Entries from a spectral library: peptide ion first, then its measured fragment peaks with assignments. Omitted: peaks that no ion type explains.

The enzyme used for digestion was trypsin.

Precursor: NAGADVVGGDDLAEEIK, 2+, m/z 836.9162
(84.080,12)(imm(K-NH3)) (86.094,14)(imm(L/I)) (129.063,16)(int. AG) (129.101,14)(y1-H2O)
(158.087,28)(a2) (169.058,23)(b2-NH3) (186.084,100)(b2) (201.084,21)(int. AE)
(226.076,13)(b3-NH3) (229.117,12)(int. DL) (230.074,17)(int. GGD) (243.109,30)(b3)
(244.089,31)(int. GAD) (259.097,18)(int. EE) (260.202,18)(y2) (286.138,12)(int. ADV)
(288.085,14)(int. GDD) (297.120,22)(b4-NH3) (300.158,12)(int. DLA) (314.170,13)(int. DVV)
(315.136,21)(int. AGAD) (329.146,14)(int. VGGD) (330.127,21)(int. AEE) (345.105,26)(int. GGDD)
(371.224,24)(y3-H2O) (412.148,32)(b5-NH3) (429.178,22)(b5) (458.204,12)(y8-NH3^2)
(511.207,13)(b6-NH3) (518.278,16)(y4) (528.255,14)(b6) (589.315,12)(y5)
(817.442,20)(y7) (1046.502,23)(y10) (1145.563,20)(y11) (1359.697,14)(y13)
ID confidence: near certain

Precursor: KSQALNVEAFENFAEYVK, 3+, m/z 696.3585
(287.140,46)(int. SQA) (409.247,30)(y3) (471.252,30)(b9^2) (609.326,91)(y5)
(625.325,73)(b6-NH3) (642.362,100)(b6) (741.424,64)(b7) (756.396,37)(y6)
(870.430,82)(y7) (870.485,45)(b8) (941.519,91)(b9) (999.506,73)(y8)
(1217.593,36)(b11) (1328.656,18)(y11-H2O) (1331.692,39)(b12)
ID confidence: near certain